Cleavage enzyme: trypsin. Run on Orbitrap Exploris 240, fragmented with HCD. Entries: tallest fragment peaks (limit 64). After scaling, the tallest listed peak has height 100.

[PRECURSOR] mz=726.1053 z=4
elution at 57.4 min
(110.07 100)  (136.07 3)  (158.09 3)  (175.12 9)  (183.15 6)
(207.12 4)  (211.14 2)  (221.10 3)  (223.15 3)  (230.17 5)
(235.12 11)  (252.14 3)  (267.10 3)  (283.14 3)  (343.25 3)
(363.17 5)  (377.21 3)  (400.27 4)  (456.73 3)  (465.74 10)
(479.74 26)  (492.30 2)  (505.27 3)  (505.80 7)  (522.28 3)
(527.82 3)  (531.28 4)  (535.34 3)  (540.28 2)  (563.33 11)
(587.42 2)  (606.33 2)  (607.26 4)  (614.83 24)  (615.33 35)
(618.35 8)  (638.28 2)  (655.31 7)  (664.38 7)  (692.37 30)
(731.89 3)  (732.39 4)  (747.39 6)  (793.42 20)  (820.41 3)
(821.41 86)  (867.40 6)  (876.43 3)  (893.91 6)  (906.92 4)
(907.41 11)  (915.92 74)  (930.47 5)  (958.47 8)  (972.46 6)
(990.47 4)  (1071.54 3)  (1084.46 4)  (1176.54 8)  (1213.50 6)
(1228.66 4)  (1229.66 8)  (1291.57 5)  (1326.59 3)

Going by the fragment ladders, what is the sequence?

In neutral form, the 4+ precursor at m/z 726.1053 has a mass of 2900.392 Da.

Beginning at water plus a proton (19.018), read the y ions from the C-terminus:
y1 175.12: +156.10 = R
y3 377.21: +202.09 = a gap that may be A + M, or T + T (this step gives no order)
y4 505.27: +128.06 = Q
y5 618.35: +113.08 = L/I
y6 747.39: +129.04 = E
y7 876.43: +129.04 = E
y8 990.47: +114.04 = N
y9 1176.54: +186.07 = W
y10 1291.57: +115.03 = D
The whole peptide (MH+) lies 1609.83 above the last y ion, matching unidentified residues

The b-ion series, read from the N-terminus, with a start of 1.007 (one proton):
b1 343.25: +342.24 = L/I with the terminal +229.16
b2 400.27: +57.02 = G
b3 563.33: +163.06 = Y
b4 692.37: +129.04 = E
b5 821.41: +129.04 = E
b6 958.47: +137.06 = H

b 958.47 plus y 1291.57 differs from the neutral mass plus two protons by 652.37 = unidentified residues

Result: (+229.16)-LGYEEH(652.37 Da)DWNEELQ(202.09 Da)R, incomplete where a mass is shown. Each L may be isoleucine.

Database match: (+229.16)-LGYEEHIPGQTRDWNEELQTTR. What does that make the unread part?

652.37 = IPGQTR (calculated 652.366)
202.09 = TT (calculated 202.095)
Peptide mass: 2900.426 Da (calculated).

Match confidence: confident
Fragment matches: 110.07 immonium H | 821.41 b5+ | 915.92 y15++ | 692.37 b4+ | 479.74 b6++ | 793.42 a5+ | 907.41 y15-NH3++ | 563.33 b3+ | 175.12 y1+ | 958.47 b6+ | 1176.54 y9+ | 618.35 y5+ | 655.31 internal PGQTRD | 664.38 a4+ | 972.46 y16++ | 747.39 y6+ | 867.40 y14++ | 183.15 internal IP-CO | 230.17 intact tag | 930.47 a6+ | 1291.57 y10+ | 400.27 b2+ | 906.92 y15-H2O++ | 990.47 y8+ | 535.34 a3+ | 505.27 y4+ | 267.10 internal EH | 343.25 b1+ | 377.21 y3+ | 283.14 internal PGQ | 876.43 y7+ | 136.07 immonium Y | 158.09 y1-NH3+ | 211.14 internal IP | 540.28 internal PGQTR